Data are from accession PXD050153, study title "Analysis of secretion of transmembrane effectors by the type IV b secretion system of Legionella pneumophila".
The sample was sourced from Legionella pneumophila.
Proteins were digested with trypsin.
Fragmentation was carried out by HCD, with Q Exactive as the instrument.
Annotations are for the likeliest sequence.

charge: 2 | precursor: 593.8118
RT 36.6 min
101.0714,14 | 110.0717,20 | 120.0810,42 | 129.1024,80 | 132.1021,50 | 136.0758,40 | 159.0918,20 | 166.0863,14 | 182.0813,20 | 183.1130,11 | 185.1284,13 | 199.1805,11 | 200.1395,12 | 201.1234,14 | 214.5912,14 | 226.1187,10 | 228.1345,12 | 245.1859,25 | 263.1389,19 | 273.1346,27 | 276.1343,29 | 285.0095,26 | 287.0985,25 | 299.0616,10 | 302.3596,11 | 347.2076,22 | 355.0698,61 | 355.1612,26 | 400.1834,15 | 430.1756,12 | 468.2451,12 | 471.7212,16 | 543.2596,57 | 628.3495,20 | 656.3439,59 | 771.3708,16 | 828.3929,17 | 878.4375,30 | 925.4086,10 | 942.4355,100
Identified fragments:
mz,ion
132.1021,y1 +L
245.1859,y2 +L
543.2596,b5
656.3439,b6 +I
771.3708,b7 +D
828.3929,b8 +G
942.4355,b9 +N
878.4375,b9-CH4SO
925.4086,b9-NH3
628.3495,a6
287.0985,int(DGN)
400.1834,int(IDGN)
430.1756,int(PQGM(+15.99))
101.0714,imm(Q)
Putative IDs:
1. LPQGM(+15.99)IDGNLL (prob. 99%)
Modifications: oxidation on M5
Chemical formula: C51H87N13O17S
Precursor error: +2.3 ppm
Cleavages seen: 6 of 10
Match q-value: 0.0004
Precursor neutral mass: 1185.609 Da
Cleavage: one end was not made by the enzyme